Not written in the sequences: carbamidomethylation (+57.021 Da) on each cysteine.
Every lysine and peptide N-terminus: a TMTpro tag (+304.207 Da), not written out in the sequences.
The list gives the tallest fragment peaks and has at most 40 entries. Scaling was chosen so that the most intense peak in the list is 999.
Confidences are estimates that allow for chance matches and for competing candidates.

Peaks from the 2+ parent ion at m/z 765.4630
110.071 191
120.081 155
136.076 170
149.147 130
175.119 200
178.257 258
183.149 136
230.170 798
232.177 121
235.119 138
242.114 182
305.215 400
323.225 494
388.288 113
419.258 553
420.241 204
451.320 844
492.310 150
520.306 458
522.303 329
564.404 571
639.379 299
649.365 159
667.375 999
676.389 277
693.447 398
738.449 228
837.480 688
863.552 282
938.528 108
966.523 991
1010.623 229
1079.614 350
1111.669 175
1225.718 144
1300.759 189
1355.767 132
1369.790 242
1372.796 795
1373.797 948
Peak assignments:
120.081  imm F
305.215  cleaved tag
419.258  b2+
451.320  y1+
492.310  a3+
520.306  b3+
564.404  y2+
693.447  y3+
837.480  b6+
938.528  a7+
966.523  b7+
1010.623  y6+
1079.614  b8+
1111.669  y7+
Match: GGTGLFELK [almost certain, 99%]
Modifications: only the fixed ones
Elemental formula: C58[13C]14H118N12[15N]4O19
Mass error: +0.3 ppm
Intensity explained: 43%
Protein match: DNA-directed RNA polymerase I subunit RPA1 (Polr1a, O35134)

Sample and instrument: The specimen is from Mus musculus. Conditions of this sample: material: heart. Proteins were cut into peptides with trypsin. Acquisition details: instrument Orbitrap Fusion Lumos, fragmentation HCD.